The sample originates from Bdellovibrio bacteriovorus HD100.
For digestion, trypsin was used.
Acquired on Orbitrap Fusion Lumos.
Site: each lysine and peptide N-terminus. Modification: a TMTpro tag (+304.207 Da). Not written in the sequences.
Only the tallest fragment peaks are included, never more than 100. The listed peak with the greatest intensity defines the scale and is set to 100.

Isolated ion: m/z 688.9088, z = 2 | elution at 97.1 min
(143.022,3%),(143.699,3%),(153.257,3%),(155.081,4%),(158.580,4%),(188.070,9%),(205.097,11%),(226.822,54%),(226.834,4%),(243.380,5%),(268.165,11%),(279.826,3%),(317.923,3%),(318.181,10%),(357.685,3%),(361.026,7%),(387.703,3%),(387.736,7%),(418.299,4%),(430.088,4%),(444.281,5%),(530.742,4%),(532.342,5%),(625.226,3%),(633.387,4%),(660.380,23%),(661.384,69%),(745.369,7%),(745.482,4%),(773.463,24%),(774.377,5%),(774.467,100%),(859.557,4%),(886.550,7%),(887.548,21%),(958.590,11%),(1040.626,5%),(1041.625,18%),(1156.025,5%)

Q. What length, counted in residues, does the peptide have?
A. Length: 10 residues.

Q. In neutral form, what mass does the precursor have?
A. That works out to 1375.803 Da: (m/z − 1.00728) × 2.

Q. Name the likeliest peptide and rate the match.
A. LGGELLATLW, 95%

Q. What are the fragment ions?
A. 205.097 [y1], 318.181 [y2], 418.299 [b1], 532.342 [b3], 633.387 [a4], 661.384 [b4], 774.467 [b5], 859.557 [a6], 887.548 [b6], 958.590 [b7], 1041.625 [b8-H2O]

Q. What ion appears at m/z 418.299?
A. mz=418.299; ion=b1; description=the first residue (L), charge 1+

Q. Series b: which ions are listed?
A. b1, b3, b4, b5, b6 and b7.

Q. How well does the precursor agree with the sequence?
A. Theoretical m/z = 688.9091, thus error = -0.4 ppm.